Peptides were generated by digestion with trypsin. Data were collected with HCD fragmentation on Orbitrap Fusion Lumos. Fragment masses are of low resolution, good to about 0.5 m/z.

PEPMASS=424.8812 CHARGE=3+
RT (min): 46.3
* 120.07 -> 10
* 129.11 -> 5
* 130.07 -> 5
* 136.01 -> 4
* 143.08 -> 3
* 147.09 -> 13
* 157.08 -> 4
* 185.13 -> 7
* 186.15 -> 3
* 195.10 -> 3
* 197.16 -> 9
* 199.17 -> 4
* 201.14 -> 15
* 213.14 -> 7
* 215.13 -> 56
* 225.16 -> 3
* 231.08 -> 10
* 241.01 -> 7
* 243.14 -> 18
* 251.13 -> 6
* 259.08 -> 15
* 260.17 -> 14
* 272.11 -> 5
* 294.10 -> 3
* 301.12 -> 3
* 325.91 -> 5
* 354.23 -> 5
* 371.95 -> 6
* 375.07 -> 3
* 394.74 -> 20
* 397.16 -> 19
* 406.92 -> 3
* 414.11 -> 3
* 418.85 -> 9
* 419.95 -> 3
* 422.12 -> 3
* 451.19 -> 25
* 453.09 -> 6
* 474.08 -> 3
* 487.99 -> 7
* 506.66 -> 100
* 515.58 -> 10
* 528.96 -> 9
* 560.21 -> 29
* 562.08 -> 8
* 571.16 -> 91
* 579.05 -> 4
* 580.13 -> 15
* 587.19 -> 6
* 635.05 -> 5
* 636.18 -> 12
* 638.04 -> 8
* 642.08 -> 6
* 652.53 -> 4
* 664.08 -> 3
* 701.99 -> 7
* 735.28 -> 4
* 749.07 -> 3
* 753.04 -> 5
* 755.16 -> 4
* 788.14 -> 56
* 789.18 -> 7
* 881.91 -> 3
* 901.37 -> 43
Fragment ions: 571.16 -> y8-H2O++, 788.14 -> y5, 215.13 -> a2, 901.37 -> y6, 560.21 -> y4, 451.19 -> y6++, 394.74 -> y5++, 397.16 -> y3, 580.13 -> y8++, 147.09 -> y1, 515.58 -> y7++, 418.85 -> p-H2O+++, 789.18 -> y5 isotope, 371.95 -> b3, 136.01 -> imm Y
Peptide matches: {"LEELC[Nethylmaleimide]YHLK": 0.99}
Error: -0.2 ppm; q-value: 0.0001; Precursor neutral mass: 1271.622 Da; Order not fixed by the main ion series: H7-L8